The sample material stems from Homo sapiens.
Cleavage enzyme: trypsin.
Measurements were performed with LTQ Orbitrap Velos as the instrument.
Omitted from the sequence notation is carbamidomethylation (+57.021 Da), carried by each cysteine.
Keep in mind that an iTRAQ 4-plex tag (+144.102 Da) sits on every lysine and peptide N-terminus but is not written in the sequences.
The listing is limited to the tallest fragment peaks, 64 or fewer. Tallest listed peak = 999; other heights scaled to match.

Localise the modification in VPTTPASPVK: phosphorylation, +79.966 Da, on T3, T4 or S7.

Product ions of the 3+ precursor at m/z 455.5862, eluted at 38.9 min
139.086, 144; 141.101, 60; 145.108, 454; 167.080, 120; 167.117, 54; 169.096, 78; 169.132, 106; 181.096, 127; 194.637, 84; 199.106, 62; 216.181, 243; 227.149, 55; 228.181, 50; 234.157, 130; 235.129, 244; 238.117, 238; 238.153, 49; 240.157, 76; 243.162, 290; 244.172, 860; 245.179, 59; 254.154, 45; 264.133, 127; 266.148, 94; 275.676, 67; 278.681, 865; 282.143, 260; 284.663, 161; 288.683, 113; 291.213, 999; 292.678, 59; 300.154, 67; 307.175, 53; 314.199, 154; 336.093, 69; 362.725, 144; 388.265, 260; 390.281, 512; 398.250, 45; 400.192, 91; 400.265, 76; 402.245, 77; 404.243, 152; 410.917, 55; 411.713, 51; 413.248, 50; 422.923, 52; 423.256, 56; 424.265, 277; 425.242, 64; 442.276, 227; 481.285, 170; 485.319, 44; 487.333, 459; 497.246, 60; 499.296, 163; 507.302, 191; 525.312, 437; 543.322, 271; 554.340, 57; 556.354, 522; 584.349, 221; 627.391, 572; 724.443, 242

S7 bears the modification, and the peptide is VPTTPAS[Phospho]PVK. Placement on S7 fits y_6++ at 411.713 and b_4 at 543.322; placement on T4 does not. S7 fits y_6++ at 411.713, b_3 at 442.276 and b_4 at 543.322; the alternative, T3, fails to.

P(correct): 99%
Ions assigned: {"internal PA-CO": 141.101, "tag ion": 145.108, "internal PA": 169.096, "internal PT-H2O": 181.096, "internal PT": 199.106, "a_1": 216.181, "y_3++": 244.172, "y_4-H3PO4++": 278.681, "internal PTT-H2O": 282.143, "y_1": 291.213, "internal PTT": 300.154, "y_5-H3PO4++": 314.199, "internal PAS[Phospho]": 336.093, "y_6-H3PO4++": 362.725, "y_2": 390.281, "y_6++": 411.713, "y_7-H3PO4++": 413.248, "parent-H3PO4+++": 422.923, "parent-H3PO4+++ isotope": 423.256, "b_3-H2O": 424.265, "b_3": 442.276, "y_3": 487.333, "b_4-H2O": 525.312, "b_4": 543.322, "y_4-H3PO4": 556.354, "y_5-H3PO4": 627.391, "y_6-H3PO4": 724.443}